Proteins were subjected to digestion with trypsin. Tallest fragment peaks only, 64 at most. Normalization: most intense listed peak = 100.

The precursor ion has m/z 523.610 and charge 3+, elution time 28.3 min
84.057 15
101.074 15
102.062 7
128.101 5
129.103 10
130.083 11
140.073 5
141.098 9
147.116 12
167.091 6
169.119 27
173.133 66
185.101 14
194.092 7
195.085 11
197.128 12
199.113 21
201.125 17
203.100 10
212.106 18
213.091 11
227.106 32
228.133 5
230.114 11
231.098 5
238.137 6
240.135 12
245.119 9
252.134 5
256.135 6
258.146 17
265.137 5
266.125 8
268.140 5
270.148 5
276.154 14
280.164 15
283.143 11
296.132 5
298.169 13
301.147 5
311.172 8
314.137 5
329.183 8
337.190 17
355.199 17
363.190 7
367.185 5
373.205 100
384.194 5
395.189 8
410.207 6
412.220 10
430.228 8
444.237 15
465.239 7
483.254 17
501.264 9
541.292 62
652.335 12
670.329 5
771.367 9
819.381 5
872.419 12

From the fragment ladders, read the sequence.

The precursor at m/z 523.610 with charge 3+ has a neutral mass of 1567.808 Da.

The y ladder begins at 19.018 (water plus a proton) and is read from the C-terminus:
y1 147.116: +128.098 = K
y2 276.154: +129.038 = E
y3 373.205: +97.051 = P
y4 444.237: +71.032 = A
y5 541.292: +97.055 = P
y6 670.329: +129.037 = E
y7 771.367: +101.038 = T
y8 872.419: +101.052 = T
Delta (MH+ - last y): 696.40 = an unassigned stretch

b series, N-terminal residue first, counted from a proton (1.007):
b2 201.125: +200.118 = possibly L/I + S, or T + V
b3 329.183: +128.058 = Q
b4 430.228: +101.045 = T
b5 501.264: +71.036 = A

Joining the ladders at b 501.264 and y 872.419: 196.14 = possibly P + V

Together the steps give {200.118}QTA{196.14}TTEPAPEK, with each open stretch written as its mass.

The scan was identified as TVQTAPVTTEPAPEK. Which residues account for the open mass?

Gap 200.118 -> TV (200.116)
Gap 196.14 -> PV (196.121)
Whole peptide: calculated 1567.809 Da, measured 1567.808.

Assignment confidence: 99%
Marked peaks: y_1 at 147.116, y_2 at 276.154, y_3 at 373.205, y_4 at 444.237, y_5 at 541.292, y_6 at 670.329, y_7 at 771.367, y_8 at 872.419, b_2 at 201.125, b_3 at 329.183, b_4 at 430.228, b_5 at 501.264, y_1-H2O at 129.103, y_1-NH3 at 130.083, y_2-H2O at 258.146, y_3-H2O at 355.199, y_6-H2O at 652.335, b_3-H2O at 311.172, b_4-H2O at 412.220, b_5-H2O at 483.254, a_2 at 173.133, int(PV) at 197.128, int(TT) at 203.100, int(QT-H2O) at 212.106, int(EP) at 227.106, int(VQ) at 228.133, int(QT) at 230.114, int(TE) at 231.098, int(TAP-H2O) at 252.134, int(TAP) at 270.148, int(PVT-H2O) at 280.164, int(QTA-H2O) at 283.143, int(PVT) at 298.169, int(QTA) at 301.147, int(EPAP) at 395.189